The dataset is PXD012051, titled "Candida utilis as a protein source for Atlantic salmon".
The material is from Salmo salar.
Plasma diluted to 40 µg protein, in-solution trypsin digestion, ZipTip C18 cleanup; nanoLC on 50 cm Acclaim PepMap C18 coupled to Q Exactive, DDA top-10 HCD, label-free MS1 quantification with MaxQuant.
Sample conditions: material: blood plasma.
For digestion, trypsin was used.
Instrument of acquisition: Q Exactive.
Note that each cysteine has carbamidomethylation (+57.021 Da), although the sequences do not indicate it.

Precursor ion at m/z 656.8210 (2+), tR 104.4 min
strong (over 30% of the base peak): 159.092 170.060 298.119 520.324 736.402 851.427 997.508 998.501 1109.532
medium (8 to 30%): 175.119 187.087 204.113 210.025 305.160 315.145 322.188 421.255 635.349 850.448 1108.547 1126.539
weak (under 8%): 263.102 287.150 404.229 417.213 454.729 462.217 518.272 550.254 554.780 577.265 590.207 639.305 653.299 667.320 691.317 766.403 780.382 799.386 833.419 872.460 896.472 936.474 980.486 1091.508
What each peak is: 175.119 is y1+ +R; 322.188 is y2+ +F; 421.255 is y3+ +V; 520.324 is y4+ +V; 635.349 is y5+ +D; 736.402 is y6+ +T; 851.427 is y7+ +N[Deamidated]; 998.501 is y8+ +F; 1126.539 is y9+ +Q; 315.145 is b2+ +WQ; 462.217 is b3+ +F; 305.160 is y2-NH3+; 404.229 is y3-NH3+; 833.419 is y7-H2O+; 417.213 is y7-H2O++; 980.486 is y8-H2O+; 1108.547 is y9-H2O+; 1109.532 is y9-NH3+; 554.780 is y9-H2O++; 298.119 is b2-NH3+; 287.150 is a2+; 263.102 is int. FN[Deamidated]; 159.092 is imm(W)
Interpretation: WQFN[Deamidated]TDVVFR
Posterior probability: 0.99
PTMs: deamidation on N4
Formula: C62H85N15O17
Calculated monoisotopic mass: 1311.6248 Da
Explained intensity: 70%
Precursor neutral mass: 1311.627 Da